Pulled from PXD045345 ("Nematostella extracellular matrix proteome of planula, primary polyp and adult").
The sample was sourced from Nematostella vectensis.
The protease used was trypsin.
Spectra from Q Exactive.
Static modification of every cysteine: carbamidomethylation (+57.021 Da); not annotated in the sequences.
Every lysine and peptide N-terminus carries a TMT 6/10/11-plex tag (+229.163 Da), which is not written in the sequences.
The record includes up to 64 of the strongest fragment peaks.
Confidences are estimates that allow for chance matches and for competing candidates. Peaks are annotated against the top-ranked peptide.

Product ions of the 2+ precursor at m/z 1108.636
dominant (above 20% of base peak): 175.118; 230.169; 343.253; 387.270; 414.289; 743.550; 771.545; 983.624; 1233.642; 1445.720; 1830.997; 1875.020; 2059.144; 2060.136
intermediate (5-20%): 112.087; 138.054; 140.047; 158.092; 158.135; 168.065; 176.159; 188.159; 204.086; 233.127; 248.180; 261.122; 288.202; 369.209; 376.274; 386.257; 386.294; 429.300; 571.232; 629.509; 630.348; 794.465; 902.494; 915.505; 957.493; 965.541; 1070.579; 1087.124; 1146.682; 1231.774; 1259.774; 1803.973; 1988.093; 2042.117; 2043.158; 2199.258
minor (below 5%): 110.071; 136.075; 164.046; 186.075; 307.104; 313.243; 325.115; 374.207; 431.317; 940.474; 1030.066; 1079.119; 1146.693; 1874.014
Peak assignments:
y1 +R: 175.12
y2 +L: 288.20
y3 +V: 387.27
y5 +QD: 630.35
y8 +PTE: 957.49
y9 +L: 1070.58
y10 +Y: 1233.64
y12 +PD: 1445.72
y14 +AK: 1874.01
b1 +L: 343.25
b2 +A: 414.29
b3 +K: 771.55
b5 +PD: 983.62
b6 +Y: 1146.69
b7 +L: 1259.77
b12^2: 915.51
y1-17: 158.09
y8-17: 940.47
a2: 386.29
a3: 743.55
a7: 1231.77
internal YLP: 374.21
internal AK: 429.30
internal PTEQD: 571.23
imm R-17: 112.09
imm Y: 136.08
whole tag: 230.17
Leading candidate: LAKPDYLPTEQDVLR
Assignment confidence: 99%
Also possible: -
PTMs: only the fixed ones; Calculated mass: 2215.2618 Da; Cleavages seen: 10 of 14; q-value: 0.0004; Order not fixed by the main ion series: P4-D5, P8-E10, Q11-D12